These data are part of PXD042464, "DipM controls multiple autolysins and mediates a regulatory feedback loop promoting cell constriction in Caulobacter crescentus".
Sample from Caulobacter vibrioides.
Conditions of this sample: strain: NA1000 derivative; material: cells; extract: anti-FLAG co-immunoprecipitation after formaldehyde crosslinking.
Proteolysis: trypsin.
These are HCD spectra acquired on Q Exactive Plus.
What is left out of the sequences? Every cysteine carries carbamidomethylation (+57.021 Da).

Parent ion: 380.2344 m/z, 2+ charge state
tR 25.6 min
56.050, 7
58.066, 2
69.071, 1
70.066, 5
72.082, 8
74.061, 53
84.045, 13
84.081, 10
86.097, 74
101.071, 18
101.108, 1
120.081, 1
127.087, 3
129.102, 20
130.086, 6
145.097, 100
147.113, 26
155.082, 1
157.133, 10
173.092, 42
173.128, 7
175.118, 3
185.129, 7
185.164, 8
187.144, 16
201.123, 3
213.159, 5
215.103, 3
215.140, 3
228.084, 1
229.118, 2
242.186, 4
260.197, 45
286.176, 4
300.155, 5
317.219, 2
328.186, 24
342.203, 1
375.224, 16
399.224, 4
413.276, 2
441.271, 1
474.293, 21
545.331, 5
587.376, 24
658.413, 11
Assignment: TAIVDLK
Match confidence: confident
Elemental formula: C34H62N8O11
Precursor error: +0.6 ppm
Matched intensity: 85%
What each peak is:
y1	147.11
y2	260.20
y3	375.22
y4	474.29
y5	587.38
y6	658.41
b2	173.09
b3	286.18
y1-18	129.10
y1-17	130.09
y2-18	242.19
b2-18	155.08
a1	74.06
a2	145.10
internal-AI-28	157.13
internal-AI	185.13
internal-IV-28	185.16
internal-DL-28	201.12
internal-IV	213.16
internal-VD	215.10
internal-DL	229.12
internal-IVD	328.19
internal-AIVD	399.22
internal-IVDL	441.27
imm(V)	72.08
imm(K-17)	84.08
imm(L/I)	86.10
imm(K)	101.11